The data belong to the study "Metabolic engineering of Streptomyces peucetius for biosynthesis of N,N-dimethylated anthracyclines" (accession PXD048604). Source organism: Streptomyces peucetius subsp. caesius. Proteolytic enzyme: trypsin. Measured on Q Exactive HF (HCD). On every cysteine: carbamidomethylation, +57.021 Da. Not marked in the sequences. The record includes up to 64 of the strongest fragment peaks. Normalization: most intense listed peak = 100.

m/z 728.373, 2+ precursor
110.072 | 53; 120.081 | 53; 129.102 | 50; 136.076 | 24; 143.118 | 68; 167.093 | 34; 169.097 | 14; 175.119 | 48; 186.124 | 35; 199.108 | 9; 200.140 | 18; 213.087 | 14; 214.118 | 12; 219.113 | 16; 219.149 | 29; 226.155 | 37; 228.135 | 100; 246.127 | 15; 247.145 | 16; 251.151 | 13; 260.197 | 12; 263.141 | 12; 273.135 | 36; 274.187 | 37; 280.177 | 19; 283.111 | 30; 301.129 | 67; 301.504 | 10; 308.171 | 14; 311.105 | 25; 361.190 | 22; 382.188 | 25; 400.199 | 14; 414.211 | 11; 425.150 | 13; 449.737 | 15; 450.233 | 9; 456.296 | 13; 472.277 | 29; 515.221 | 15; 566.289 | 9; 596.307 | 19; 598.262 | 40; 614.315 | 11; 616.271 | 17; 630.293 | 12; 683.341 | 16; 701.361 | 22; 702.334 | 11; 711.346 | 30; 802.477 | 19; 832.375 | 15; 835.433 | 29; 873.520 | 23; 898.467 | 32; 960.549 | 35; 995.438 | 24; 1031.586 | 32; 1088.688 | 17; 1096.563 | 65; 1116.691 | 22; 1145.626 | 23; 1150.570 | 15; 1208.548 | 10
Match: M(ox)YNASASTLNLVR
Confidence: fairly high
PTMs: oxidation on M1
Calculated mass: 1454.7188 Da
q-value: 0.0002
Protein match: Phospho-2-dehydro-3-deoxyheptonate aldolase (OGH68_09270, A0ABY6I3V9)
Protein positions: 162-174
Organism: Streptomyces peucetius
Peak identities: 175.119 is y1 | 274.187 is y2 | 802.477 is y7 | 873.520 is y8 | 960.549 is y9 | 1031.586 is y10 | 1145.626 is y11 | 311.105 is b2 | 425.150 is b3 | 283.111 is a2 | 136.076 is Imm-Y
Probable second peptide in the scan: FVNVYVNDDDVR, charge 2, m/z 727.85; its peaks: 247.145 is b2 | 361.190 is b3 | 832.375 is y7 | 995.438 is y8 | 1208.548 is y10